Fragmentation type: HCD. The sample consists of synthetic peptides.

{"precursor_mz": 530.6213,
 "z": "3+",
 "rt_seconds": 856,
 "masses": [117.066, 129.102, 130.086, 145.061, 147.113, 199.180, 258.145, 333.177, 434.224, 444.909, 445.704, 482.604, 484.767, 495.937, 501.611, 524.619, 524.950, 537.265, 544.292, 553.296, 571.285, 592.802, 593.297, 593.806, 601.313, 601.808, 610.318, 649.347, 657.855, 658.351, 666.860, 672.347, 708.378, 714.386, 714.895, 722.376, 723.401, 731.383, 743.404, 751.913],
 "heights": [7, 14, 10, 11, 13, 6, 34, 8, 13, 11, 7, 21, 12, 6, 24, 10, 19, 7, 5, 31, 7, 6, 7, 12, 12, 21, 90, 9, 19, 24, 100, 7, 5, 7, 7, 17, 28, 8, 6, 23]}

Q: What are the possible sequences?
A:
  SGLINHQRIHTGEK (99%)

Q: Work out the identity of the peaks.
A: y11++ (666.860), y10++ (610.318), b3 (258.145), y9++ (553.296), y12++ (723.401), y13+++ (501.611), y11-NH3++ (658.351), y13++ (751.913), y12+++ (482.604), y10-NH3++ (601.808), b12++ (657.855), precursor-NH3+++ (524.950), b13++ (722.376), y1-H2O (129.102), y4 (434.224), y1 (147.113), y10-H2O++ (601.313), y8++ (484.767), y11+++ (444.909), b2 (145.061), precursor-H2O+++ (524.619), y1-NH3 (130.086), b12-NH3++ (649.347), y3 (333.177), y5 (571.285), y12-NH3++ (714.895), a2 (117.066), y13-NH3++ (743.404), y9-H2O++ (544.292)